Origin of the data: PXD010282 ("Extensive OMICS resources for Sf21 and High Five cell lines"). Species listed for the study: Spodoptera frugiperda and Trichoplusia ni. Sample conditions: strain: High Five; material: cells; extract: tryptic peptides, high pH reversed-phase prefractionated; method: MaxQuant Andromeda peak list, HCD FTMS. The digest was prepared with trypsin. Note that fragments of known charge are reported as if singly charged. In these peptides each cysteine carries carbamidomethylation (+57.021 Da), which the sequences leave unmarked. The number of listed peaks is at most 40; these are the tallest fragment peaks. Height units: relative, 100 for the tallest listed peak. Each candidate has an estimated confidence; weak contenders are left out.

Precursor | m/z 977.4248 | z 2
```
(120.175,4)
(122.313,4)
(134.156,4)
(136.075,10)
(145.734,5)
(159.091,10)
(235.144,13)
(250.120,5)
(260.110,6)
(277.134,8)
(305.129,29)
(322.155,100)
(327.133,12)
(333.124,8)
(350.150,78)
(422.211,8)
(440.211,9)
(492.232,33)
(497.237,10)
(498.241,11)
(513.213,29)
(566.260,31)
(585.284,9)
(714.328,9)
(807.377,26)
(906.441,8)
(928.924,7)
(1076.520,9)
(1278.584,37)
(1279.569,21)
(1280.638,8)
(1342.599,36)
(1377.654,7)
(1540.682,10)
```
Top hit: WYYVSDSM[+15.9949]VSEVSEEK
Confidence: 90%
Other candidates: none in contention
Elemental formula: C86H124N18O32S; Monoisotopic mass: 1952.8350 Da; Matched intensity: 50%; Backbone bonds with an ion: 5 of 15
Ions assigned: 136.075 -> immonium Y; 159.091 -> immonium W; 322.155 -> a2; 327.133 -> int(YY); 350.150 -> b2; 492.232 -> y4; 513.213 -> b3; 807.377 -> y7; 906.441 -> y8